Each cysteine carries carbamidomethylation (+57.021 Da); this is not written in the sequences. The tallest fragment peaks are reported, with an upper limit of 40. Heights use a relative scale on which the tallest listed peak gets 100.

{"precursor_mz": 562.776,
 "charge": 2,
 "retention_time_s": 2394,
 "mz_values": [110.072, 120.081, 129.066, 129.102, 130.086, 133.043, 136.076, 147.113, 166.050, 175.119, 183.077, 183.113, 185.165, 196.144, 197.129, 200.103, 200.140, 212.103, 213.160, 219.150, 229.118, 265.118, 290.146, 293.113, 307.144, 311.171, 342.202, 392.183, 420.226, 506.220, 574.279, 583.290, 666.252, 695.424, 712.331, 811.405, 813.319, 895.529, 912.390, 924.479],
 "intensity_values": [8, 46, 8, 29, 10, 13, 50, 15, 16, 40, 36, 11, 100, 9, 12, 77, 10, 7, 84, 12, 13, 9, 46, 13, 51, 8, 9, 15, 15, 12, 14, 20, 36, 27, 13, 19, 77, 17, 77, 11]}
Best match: VLVFCTDDR
Match probability: 0.99
Modified residues: only the fixed ones | Explained intensity: 49% | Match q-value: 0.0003 | From protein: Large ribosomal subunit protein uL1 (rplA, S6A2T1) | Location: 71-79 | Order taken from the database: V1-L2, T6-D7
Ion assignments: y1 175.119, y2 290.146, y4 506.220, y5 666.252, y6 813.319, y7 912.390, b2 213.160, a2 185.165, imm(F) 120.081, imm(C(cam)) 133.043
Looks chimeric with: AQIVEYLCK (2+), giving y1 147.113, b2 200.103, y2 307.144, y3 420.226, y4 583.290, y5 712.331, y6 811.405

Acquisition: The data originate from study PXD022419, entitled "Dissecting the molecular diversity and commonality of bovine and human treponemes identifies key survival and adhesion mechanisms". The sample: organism: Treponema pedis; material: cell pellet. The peptides result from digestion with trypsin. Acquisition was done on Q Exactive.